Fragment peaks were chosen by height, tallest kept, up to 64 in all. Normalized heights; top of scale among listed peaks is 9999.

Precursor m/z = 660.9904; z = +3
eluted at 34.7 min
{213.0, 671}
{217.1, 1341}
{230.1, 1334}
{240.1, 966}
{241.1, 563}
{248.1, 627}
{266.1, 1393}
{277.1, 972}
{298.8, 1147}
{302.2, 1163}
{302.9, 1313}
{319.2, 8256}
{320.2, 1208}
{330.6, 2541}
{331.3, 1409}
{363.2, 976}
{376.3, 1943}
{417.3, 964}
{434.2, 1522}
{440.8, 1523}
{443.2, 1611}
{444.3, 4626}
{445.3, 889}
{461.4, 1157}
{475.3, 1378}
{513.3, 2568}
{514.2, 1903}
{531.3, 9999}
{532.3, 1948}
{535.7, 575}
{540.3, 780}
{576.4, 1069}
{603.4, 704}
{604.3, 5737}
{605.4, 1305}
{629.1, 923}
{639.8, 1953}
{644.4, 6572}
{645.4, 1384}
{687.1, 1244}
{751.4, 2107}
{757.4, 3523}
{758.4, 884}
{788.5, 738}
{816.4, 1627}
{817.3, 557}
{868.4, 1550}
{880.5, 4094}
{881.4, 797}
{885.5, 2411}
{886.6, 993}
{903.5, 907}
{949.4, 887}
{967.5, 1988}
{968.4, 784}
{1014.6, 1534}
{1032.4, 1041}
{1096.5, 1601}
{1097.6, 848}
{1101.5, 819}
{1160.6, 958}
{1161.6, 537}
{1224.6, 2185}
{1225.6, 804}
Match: [TMT6plex]-TLC[Carbamidomethyl]M[Oxidation]ESEQILPDGSR
Estimated probability: 0.99
Formula: C78[13C]4H138N21[15N]O30S2
Calculated mass: 1979.9495 Da
Precursor mass error: -0.1 ppm
Share of listed intensity explained: 66%
Cleavages seen: 12 of 14
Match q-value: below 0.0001
Observed mass: 1979.949 Da
Identified fragments:
- y3, 319.2
- y4, 434.2
- y5, 531.3
- y5^2+, 266.1
- y6, 644.4
- y7, 757.4
- y8, 885.5
- y8^2+, 443.2
- y9, 1014.6
- y10, 1101.5
- b1, 331.3
- b2, 444.3
- b3, 604.3
- b4, 751.4
- b5, 880.5
- b6, 967.5
- b7, 1096.5
- b8, 1224.6
- y8-17, 868.4
- b6-18, 949.4
- a3, 576.4
- b2 isotope, 445.3
- y5 isotope, 532.3
- b3 isotope, 605.4
- y6 isotope, 645.4
- y7 isotope, 758.4
- b5 isotope, 881.4
- y8 isotope, 886.6
- b6 isotope, 968.4
- b7 isotope, 1097.6
- b8 isotope, 1225.6

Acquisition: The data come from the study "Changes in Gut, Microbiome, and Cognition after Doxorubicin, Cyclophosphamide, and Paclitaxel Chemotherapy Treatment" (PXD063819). Organism of origin: Mus musculus. Protein reduced, alkylated, chloroform/methanol extracted, trypsin digested, TMT 10-plex labelled and pooled; high-pH reversed-phase fractionation into 18 super-fractions; nanoLC C18 on Orbitrap Eclipse with SPS-MS3 reporter quantification. Protein cleavage by trypsin. MS used: Orbitrap Eclipse. Fragment m/z values are accurate only to about 0.5.